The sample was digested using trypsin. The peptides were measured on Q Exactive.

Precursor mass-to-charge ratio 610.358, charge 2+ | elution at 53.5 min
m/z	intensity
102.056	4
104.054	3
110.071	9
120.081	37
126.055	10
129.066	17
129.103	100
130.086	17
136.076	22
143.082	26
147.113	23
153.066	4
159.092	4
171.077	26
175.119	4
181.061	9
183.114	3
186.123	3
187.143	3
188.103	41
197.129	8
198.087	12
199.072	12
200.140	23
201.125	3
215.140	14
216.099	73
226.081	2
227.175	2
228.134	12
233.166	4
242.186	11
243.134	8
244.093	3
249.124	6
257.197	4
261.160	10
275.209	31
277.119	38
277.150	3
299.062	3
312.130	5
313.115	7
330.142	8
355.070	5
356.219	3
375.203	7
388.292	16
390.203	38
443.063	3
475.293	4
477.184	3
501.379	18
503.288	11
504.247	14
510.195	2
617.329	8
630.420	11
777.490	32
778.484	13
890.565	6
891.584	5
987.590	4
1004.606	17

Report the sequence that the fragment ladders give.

In neutral form, the 2+ precursor at m/z 610.358 has a mass of 1218.701 Da.

Stepping through the y ions from the C-terminus, beginning from water plus a proton (19.018):
y1 147.113: +128.095 = K
y2 275.209: +128.096 = K
y3 388.292: +113.083 = L/I
y4 501.379: +113.087 = L/I
y5 630.420: +129.041 = E
y6 777.490: +147.070 = F
y7 890.565: +113.075 = L/I
Spacing between the final y ion and MH+: 329.14 = an unassigned stretch

b-ion ladder, read starting at the N-terminus, from a single proton (1.007):
b2 216.099: +215.092 = a gap that may be N + T, or Q + S (this step gives no order)
b3 330.142: +114.043 = N

These singly charged ions give only part of the sequence: [215.092]NLFELLKK. L = Leu or Ile.

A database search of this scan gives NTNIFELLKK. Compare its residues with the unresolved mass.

The gap of 215.092 is NT, calculated 215.091.
Whole peptide: calculated 1218.697 Da, measured 1218.701.

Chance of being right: 0.99
Fragment matches:
102.056: imm. E
120.081: imm. F
129.103: y1-H2O
130.086: y1-NH3
147.113: y1
188.103: a2
198.087: b2-H2O
199.072: b2-NH3
200.140: int. NI-CO
215.140: int. EL-CO
216.099: b2
227.175: int. LL
228.134: int. NI
233.166: int. IF-CO
242.186: int. LK
243.134: int. EL
249.124: int. FE-CO
257.197: y2-H2O
261.160: int. IF
275.209: y2
277.119: int. FE
312.130: b3-H2O
313.115: b3-NH3
330.142: b3
356.219: int. ELL
375.203: int. NIF
388.292: y3
390.203: int. IFE
501.379: y4
503.288: int. IFEL
504.247: int. NIFE
630.420: y5
777.490: y6
890.565: y7
987.590: y8-NH3